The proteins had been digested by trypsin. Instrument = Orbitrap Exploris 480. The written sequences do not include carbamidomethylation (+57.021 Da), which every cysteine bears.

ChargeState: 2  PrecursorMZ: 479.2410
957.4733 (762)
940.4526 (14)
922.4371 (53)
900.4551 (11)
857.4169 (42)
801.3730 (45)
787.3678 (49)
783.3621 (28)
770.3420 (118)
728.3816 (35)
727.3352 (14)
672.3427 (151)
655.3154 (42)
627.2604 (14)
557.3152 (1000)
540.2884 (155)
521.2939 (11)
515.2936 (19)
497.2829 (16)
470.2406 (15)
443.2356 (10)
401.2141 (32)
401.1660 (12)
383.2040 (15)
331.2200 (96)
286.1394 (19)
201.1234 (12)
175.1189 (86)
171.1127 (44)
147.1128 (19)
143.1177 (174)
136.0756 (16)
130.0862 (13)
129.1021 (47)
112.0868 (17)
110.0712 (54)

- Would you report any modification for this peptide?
  No, nothing to report.

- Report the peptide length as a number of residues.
  Number of residues: 8.

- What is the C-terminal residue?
  Arginine, written R.

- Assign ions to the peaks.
  y1 +R = 175.12, y2 +R = 331.22, y4 +PE = 557.32, y5 +D = 672.34, y6 +D = 787.37, y7 +I = 900.46, b2 +GI = 171.11, b3 +D = 286.14, b4 +D = 401.17, b6 +PE = 627.26, b7 +R = 783.36, y3-NH3 = 443.24, y4-NH3 = 540.29, y5-NH3 = 655.32, y6-NH3 = 770.34, a2 = 143.12, precursor-H2O²⁺ = 470.24, precursor = 957.47, internal-PER = 383.20, Imm-R-NH3 = 112.09

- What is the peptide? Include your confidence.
  GIDDPERR - 99%

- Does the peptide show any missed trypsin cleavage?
  Number missed: 1, directly after R7.

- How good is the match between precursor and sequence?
  Calculated m/z: 479.2411; error: -0.1 ppm.